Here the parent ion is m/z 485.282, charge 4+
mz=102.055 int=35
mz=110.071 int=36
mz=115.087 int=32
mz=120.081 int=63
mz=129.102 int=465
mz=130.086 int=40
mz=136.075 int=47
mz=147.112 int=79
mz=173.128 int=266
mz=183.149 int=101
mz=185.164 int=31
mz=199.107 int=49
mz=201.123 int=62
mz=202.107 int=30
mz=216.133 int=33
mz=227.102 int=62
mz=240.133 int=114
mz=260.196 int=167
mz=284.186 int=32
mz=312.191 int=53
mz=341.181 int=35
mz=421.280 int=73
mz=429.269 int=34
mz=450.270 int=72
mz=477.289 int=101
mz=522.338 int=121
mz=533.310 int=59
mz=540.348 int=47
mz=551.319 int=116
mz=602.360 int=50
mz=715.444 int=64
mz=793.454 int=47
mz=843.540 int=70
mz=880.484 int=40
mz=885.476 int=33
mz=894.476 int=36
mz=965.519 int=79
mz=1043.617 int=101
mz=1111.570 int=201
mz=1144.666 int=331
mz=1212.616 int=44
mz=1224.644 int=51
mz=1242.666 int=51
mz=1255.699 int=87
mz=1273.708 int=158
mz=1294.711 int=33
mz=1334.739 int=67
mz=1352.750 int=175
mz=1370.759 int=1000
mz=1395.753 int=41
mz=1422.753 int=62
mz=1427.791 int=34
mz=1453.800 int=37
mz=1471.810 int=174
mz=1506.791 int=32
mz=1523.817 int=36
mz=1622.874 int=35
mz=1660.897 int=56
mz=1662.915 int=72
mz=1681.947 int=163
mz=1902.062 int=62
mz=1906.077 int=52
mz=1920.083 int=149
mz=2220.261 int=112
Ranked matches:
  QKPITPETAEKLARDLK, probability 99%
Mods: none
Elemental formula: C85H148N24O27
Calculated monoisotopic mass: 1937.0946 Da
Bonds covered: 11 of 16
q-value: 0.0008
Protein: Cell division control protein 42 homolog (Cdc42, P60766)
Residues: 134-150
Species: Mus musculus
Measured neutral mass: 1937.099 Da
Residues whose order the peaks leave open: Q1-K2, P3-I4, A9-E10, A13-D15
Annotation: 147.11 = y1; 260.20 = y2; 602.36 = y5; 715.44 = y6; 843.54 = y7; 1043.62 = y9; 1144.67 = y10; 1273.71 = y11; 1370.76 = y12; 1471.81 = y13; 1681.95 = y15; 129.10 = y1-H2O; 130.09 = y1-NH3; 1255.70 = y11-H2O; 1352.75 = y12-H2O; 1453.80 = y13-H2O; 240.13 = b2-NH3; 120.08 = b2-H2O²⁺; 450.27 = b4-NH3; 551.32 = b5-NH3; 1660.90 = b15-H2O; 199.11 = internal-TP; 227.10 = internal-PE; 312.19 = internal-PIT; 102.06 = immonium E

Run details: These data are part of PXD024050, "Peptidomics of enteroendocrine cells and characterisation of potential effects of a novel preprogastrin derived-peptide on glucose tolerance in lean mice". This one is from Mus musculus. The samples were not digested with a protease. Data acquired on Q Exactive.